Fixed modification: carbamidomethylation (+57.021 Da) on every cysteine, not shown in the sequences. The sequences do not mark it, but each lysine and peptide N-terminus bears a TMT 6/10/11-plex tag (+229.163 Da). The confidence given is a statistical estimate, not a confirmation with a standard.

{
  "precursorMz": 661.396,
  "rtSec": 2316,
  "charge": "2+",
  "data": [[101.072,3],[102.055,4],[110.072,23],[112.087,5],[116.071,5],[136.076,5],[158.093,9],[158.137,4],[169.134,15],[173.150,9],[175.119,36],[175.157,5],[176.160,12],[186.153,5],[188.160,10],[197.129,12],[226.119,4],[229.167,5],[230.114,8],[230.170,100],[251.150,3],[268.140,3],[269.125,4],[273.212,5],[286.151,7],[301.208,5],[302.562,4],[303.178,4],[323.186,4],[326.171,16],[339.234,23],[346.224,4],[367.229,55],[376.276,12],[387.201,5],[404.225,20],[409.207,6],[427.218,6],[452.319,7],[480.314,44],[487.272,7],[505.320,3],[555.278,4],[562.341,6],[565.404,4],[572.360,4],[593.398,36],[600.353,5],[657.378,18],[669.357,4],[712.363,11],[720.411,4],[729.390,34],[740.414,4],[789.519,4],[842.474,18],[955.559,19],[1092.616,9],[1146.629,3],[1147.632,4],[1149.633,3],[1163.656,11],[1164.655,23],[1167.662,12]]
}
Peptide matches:
#1 HLLPVETQR (confidence 0.99)
Mods: only the fixed ones; Formula: C56[13C]4H101N16[15N]O16; Theoretical neutral mass: 1320.7717 Da; Protein: Cytoplasmic dynein 1 heavy chain 1 (Dync1h1, Q9JHU4); Position in protein: 1557-1565; Taxon: Mus musculus; Measured neutral mass: 1320.777 Da; Residues whose order the peaks leave open: P4-V5
Fragment ions: [(230.170, "intact tag"), (367.229, "b1"), (480.314, "b2"), (593.398, "b3"), (175.119, "y1"), (729.390, "y6"), (110.072, "imm(H)"), (339.234, "a1"), (404.225, "y3"), (955.559, "y8"), (842.474, "y7"), (326.171, "PVE internal"), (169.134, "PV-CO internal"), (197.129, "PV internal"), (712.363, "y6-NH3"), (158.093, "y1-NH3"), (230.114, "TQ internal"), (452.319, "a2"), (286.151, "y2-NH3"), (427.218, "PVET internal"), (112.087, "imm(R-NH3)"), (387.201, "y3-NH3"), (565.404, "a3"), (102.055, "imm(E)"), (303.178, "y2"), (555.278, "PVETQ internal"), (789.519, "b5"), (101.072, "imm(Q)")]

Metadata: Sample species: Mus musculus. Recorded for this sample: material: skeletal muscle. Cleavage enzyme: trypsin. Measurements were performed with Q Exactive HF as the instrument.